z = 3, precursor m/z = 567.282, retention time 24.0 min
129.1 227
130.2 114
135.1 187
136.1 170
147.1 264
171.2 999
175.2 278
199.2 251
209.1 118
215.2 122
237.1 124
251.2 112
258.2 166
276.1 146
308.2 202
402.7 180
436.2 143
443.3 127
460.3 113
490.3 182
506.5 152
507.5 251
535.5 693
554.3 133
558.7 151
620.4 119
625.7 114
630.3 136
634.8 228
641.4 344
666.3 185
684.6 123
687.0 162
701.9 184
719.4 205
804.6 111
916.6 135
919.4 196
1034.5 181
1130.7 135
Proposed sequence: VVVAHGQM(ox)NEETLEK
Confidence: 0.99
Alternatives: none found
Elemental formula: C71H118N20O26S | Theoretical neutral mass: 1698.8247 Da | Share of listed intensity explained: 34% | Cleavages seen: 7 of 14 | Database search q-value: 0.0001 | Protein: Transcription-repair-coupling factor (mfd, A0R3C5) | Location: 880-894 | Taxon: Mycolicibacterium smegmatis | Observed mass: 1698.824 Da
Assigned peaks:
y1 147.1
y2 276.1
y4 490.3
y11 2+ 666.3
y12 2+ 701.9
b2 199.2
b5 506.5
y1-H2O 129.1
y2-H2O 258.2
a2 171.2

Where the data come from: The biological material was derived from Mycolicibacterium smegmatis. The sample: material: whole cells; medium: Middlebrook 7H9; time: mid-exponential phase (OD600 0.8); genotype: wild type. The proteins underwent trypsin digestion. The spectra were recorded on Orbitrap Fusion. Fragment tolerance: 0.5 m/z.